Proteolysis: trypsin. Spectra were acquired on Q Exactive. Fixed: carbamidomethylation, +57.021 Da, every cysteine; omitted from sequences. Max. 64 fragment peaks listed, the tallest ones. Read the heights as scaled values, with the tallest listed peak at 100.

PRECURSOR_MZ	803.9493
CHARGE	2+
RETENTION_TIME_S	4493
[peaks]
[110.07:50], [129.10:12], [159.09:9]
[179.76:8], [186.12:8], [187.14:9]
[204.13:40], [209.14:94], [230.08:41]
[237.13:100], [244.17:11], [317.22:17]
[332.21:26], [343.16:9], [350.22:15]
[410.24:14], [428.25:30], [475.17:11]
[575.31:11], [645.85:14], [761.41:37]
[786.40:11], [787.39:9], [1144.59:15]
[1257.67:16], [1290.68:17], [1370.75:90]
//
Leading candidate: HVLLAIRNDEELGK
P(correct): 0.90
Formula: C70H119N21O22
Mass error: +0.1 ppm
Share of listed intensity explained: 82%
Backbone bonds with an ion: 6 of 13
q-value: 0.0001
Precursor neutral mass: 1605.884 Da
Assignments: b2 at 237.13, a2 at 209.14, y12 at 1370.75, imm(H) at 110.07, internal ND at 230.08, y2 at 204.13, y4-H2O at 428.25, b3-H2O at 332.21, b11 at 1290.68, y3 at 317.22, y11 at 1257.67, b3 at 350.22, y10 at 1144.59, b11(2+) at 645.85, y1-H2O at 129.10, y5 at 575.31, y2-H2O at 186.12